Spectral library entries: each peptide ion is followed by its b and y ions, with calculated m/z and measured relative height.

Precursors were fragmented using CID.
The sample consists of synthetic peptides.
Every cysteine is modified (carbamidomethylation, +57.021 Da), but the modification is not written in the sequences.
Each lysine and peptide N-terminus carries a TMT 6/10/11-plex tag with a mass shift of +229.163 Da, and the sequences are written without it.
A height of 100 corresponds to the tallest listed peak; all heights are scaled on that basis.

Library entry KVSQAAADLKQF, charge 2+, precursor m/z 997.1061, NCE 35
{1406.784, 11} y(11)
{1342.809, 8} b(9)
{1307.716, 9} y(10)
{1229.725, 64} b(8)
{1220.684, 3} y(9)
{1114.698, 6} b(7)
{1092.625, 5} y(8)
{1043.661, 8} b(6)
{1021.588, 7} y(7)
{972.624, 11} b(5)
{950.551, 17} y(6)
{914.567, 100} b(11)++
{901.587, 52} b(4)
{879.514, 14} y(5)
{850.537, 55} b(10)++
{773.529, 8} b(3)
{764.487, 66} y(4)
{703.896, 6} y(11)++
{686.497, 11} b(2)
{671.908, 5} b(9)++
{651.403, 7} y(3)
{615.366, 4} b(8)++
{587.428, 25} b(1)
{557.853, 1} b(7)++

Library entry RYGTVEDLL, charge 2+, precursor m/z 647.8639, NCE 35
{1050.542, 2} b(7)
{935.515, 1} b(6)
{806.472, 1} b(5)
{582.317, 14} b(8)++
{525.775, 100} b(7)++
{468.261, 10} b(6)++
{386.271, 2} b(1)

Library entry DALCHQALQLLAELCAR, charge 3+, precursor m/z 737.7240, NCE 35
{1385.757, 1} y(12)
{1257.698, 8} y(11)
{1186.661, 11} y(10)
{1138.588, 2} b(8)
{1073.577, 22} y(9)
{1025.504, 2} b(7)
{1019.027, 1} b(16)++
{983.508, 4} b(15)++
{954.466, 2} b(6)
{945.519, 26} y(8)
{933.987, 1} y(16)++
{903.493, 10} b(14)++
{846.951, 26} b(13)++
{832.435, 43} y(7)
{826.408, 13} b(5)
{782.429, 21} b(12)++
{761.912, 2} y(13)++
{746.911, 17} b(11)++
{719.350, 40} y(6)
{693.382, 3} y(12)++
{690.369, 85} b(10)++
{689.349, 15} b(4)
{648.313, 21} y(5)
{633.827, 100} b(9)++
{569.797, 42} b(8)++
{537.292, 1} y(9)++
{529.318, 5} b(3)
{519.271, 15} y(4)
{513.255, 43} b(7)++
{477.737, 36} b(6)++
{416.234, 2} b(2)
{413.708, 7} b(5)++
{406.187, 7} y(3)
{345.197, 2} b(1)

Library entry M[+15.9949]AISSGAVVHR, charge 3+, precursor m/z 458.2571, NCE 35
{962.518, 5} b(8)
{863.449, 33} b(7)
{812.437, 23} y(8)
{792.412, 21} b(6)
{735.391, 11} b(5)
{725.405, 15} y(7)
{648.359, 29} b(4)
{638.373, 30} y(6)
{599.826, 30} b(10)++
{581.352, 24} y(5)
{561.327, 44} b(3)
{510.315, 55} y(4)
{498.783, 3} y(10)++
{448.243, 73} b(2)
{411.246, 100} y(3)
{406.722, 23} y(8)++
{377.206, 11} b(1)
{363.206, 23} y(7)++
{319.690, 24} y(6)++
{312.178, 30} y(2)
{291.180, 11} y(5)++
{255.661, 17} y(4)++
{206.127, 8} y(3)++
{175.119, 21} y(1)
{156.593, 8} y(2)++

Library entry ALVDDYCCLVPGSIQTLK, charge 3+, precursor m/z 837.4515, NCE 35
{1444.839, 1} y(11)
{1438.691, 36} b(10)
{1339.622, 6} b(9)
{1226.538, 7} b(8)
{1171.725, 2} y(9)
{1105.574, 2} y(17)++
{1072.656, 100} y(8)
{1066.508, 4} b(7)
{975.604, 3} y(7)
{918.582, 3} y(6)
{906.477, 4} b(6)
{802.939, 1} y(12)++
{743.414, 4} b(5)
{718.466, 18} y(4)
{642.908, 1} y(10)++
{628.387, 1} b(4)
{590.407, 10} y(3)
{586.366, 5} y(9)++
{536.832, 50} y(8)++
{513.360, 1} b(3)
{489.360, 11} y(2)
{488.305, 2} y(7)++
{416.279, 1} y(5)++
{376.276, 20} y(1)